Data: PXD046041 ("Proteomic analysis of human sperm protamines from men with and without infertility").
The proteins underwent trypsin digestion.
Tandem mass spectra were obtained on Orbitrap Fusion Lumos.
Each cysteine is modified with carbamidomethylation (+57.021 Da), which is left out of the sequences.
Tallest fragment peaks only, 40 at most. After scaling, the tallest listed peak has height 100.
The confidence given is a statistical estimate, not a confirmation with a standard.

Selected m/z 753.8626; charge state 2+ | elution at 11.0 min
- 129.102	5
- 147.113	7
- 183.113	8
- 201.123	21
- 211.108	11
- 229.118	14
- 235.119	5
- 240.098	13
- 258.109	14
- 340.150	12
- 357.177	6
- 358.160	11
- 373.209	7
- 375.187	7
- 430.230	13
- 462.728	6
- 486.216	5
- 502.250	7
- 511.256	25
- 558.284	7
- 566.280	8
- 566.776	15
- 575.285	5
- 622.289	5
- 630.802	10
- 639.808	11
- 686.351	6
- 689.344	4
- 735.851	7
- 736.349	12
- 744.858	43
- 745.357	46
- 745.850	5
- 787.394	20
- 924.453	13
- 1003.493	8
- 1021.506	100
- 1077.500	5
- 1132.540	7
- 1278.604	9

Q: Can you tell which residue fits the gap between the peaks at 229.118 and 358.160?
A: The step is 129.042; glutamate (E) has residue mass 129.043 and matches it.

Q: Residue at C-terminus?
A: That is lysine (K).

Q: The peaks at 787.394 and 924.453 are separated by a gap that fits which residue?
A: The residue mass of histidine (H) is 137.059, which matches the gap of 137.059.

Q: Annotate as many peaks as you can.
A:
129.102,y1-H2O
147.113,y1
201.123,a2
211.108,b2-H2O
229.118,b2
235.119,int. PH
240.098,int. EQ-H2O
258.109,int. EQ
340.150,b3-H2O
357.177,int. VEQ
358.160,b3
373.209,y3
430.230,y4
462.728,y8^2
486.216,b4
502.250,y9-H2O^2
511.256,y9^2
558.284,y5
566.280,y10-H2O^2
566.776,y10-NH3^2
575.285,y10^2
630.802,y11-H2O^2
639.808,y11^2
686.351,y6
689.344,y12^2
744.858,precursor-H2O^2
745.357,precursor-H2O^2+i
787.394,y7
924.453,y8
1003.493,y9-H2O
1021.506,y9
1077.500,b9
1132.540,y10-NH3
1278.604,y11

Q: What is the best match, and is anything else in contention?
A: EVEQPHTQQGPEK, probability 99%

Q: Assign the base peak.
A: The signal at m/z 1021.506 corresponds to y9, namely the last 9 residues (PHTQQGPEK), charge 1+.